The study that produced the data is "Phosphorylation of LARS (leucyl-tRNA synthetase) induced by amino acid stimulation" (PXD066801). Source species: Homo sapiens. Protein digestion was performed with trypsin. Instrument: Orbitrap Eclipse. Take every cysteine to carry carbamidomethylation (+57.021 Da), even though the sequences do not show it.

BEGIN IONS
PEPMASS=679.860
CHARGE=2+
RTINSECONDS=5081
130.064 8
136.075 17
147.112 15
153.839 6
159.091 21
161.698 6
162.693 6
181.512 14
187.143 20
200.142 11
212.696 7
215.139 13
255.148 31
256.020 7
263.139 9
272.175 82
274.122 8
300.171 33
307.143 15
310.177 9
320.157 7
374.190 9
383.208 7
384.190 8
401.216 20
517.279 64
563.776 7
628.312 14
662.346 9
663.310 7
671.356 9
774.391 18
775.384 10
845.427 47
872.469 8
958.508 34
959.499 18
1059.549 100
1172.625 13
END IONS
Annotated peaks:
* 147.112 = y1
* 159.091 = imm. W
* 187.143 = int(LT-CO)
* 215.139 = int(LT)
* 272.175 = a2
* 274.122 = int(IC)
* 300.171 = b2
* 307.143 = y2
* 383.208 = b3-H2O
* 401.216 = b3
* 517.279 = y4
* 628.312 = y5-NH3
* 671.356 = precursor-NH3(2+)
* 774.391 = y6
* 845.427 = y7
* 958.508 = y8
* 1059.549 = y9
* 1172.625 = y10
Assignment: WLTLAEQPICK (99%)
Modifications: only the fixed ones; Monoisotopic mass: 1357.7064 Da; Explained intensity: 71%; Bonds covered: 8 of 10; Measured neutral mass: 1357.705 Da